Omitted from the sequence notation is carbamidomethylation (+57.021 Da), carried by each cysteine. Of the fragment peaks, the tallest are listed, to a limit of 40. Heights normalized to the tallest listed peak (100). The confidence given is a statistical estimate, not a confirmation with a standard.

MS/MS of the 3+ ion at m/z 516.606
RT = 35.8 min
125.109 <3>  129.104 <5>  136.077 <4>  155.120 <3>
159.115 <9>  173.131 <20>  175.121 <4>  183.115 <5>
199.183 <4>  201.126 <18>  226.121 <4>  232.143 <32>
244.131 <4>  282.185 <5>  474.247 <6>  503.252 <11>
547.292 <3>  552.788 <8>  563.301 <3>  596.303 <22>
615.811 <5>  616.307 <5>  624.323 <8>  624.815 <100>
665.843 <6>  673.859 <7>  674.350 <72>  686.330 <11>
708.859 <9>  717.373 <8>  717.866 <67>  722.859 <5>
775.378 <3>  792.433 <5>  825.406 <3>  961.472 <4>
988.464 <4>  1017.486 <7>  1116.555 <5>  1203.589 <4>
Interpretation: LSVGSVYRPN(deam)QNGR [about even, 55%] or LSVGSVYRPNQN(deam)GR [about even, 45%]
Source protein: Lysyl oxidase homolog 1 (LOXL1, Q08397)
Organism: Homo sapiens
Observed mass: 1546.796 Da
Ion assignments under the best match:
Y immonium	136.077
a2	173.131
y1	175.121
b2-H2O	183.115
b2	201.126
internal SVG-H2O	226.121
y2	232.143
internal SVG	244.131
b3-H2O	282.185
y4	474.247
y8++	503.252
y9++	552.788
y10++	596.303
y11-H2O++	615.811
y11-NH3++	616.307
y11++	624.815
y12-NH3++	665.843
y12++	674.350
y6	686.330
y13-H2O++	708.859
y13++	717.866
y7-NH3	825.406
y8-NH3	988.464

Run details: Taxon: Homo sapiens. The sample was digested using trypsin. MS/MS fragmentation: HCD.